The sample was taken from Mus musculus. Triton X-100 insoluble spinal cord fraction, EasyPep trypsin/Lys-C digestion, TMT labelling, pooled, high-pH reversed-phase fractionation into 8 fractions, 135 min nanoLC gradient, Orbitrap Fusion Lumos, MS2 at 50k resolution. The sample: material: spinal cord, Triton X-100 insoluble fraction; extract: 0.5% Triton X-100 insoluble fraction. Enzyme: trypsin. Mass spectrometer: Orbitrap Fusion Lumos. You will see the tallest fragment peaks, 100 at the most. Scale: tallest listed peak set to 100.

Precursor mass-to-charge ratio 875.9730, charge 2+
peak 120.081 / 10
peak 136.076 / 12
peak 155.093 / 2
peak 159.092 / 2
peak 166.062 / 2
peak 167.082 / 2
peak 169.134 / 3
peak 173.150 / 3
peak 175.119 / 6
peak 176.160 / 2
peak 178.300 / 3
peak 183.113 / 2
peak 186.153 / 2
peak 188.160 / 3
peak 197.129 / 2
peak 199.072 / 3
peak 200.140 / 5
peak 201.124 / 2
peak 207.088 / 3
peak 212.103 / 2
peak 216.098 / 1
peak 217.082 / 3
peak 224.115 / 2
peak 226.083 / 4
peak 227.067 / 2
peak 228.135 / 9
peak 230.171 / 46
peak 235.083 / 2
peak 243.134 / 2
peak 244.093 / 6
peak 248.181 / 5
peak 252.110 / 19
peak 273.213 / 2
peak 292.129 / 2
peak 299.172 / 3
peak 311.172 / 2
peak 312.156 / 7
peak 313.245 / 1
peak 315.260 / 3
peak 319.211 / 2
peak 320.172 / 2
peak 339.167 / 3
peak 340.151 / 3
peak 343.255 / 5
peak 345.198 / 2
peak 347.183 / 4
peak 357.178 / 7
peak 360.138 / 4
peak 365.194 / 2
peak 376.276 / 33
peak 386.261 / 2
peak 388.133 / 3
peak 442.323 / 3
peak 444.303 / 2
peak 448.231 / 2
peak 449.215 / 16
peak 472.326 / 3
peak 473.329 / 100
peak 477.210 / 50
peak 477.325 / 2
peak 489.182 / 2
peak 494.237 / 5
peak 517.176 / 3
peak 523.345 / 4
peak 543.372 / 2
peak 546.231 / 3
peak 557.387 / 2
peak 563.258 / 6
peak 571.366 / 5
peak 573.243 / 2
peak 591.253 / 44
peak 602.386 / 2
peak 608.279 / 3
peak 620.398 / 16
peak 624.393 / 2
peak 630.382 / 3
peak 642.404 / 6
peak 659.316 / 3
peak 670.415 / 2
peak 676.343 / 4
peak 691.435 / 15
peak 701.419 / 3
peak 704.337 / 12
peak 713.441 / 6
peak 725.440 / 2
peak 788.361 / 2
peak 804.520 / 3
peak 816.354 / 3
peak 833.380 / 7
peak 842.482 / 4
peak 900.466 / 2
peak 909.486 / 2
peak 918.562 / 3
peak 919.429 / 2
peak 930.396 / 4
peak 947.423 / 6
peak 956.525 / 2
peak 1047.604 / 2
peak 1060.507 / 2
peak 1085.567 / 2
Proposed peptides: {"(ac)-M(ox)SSINILQSVM(ox)PK(tmt)": "80%"}
Observed mass: 1749.931 Da
Interpreted peaks:
y1	376.28
y2	473.33
y7	1047.60
b4	477.21
b5	591.25
b6	704.34
b5-H2O	573.24
a6	676.34
whole tag	230.17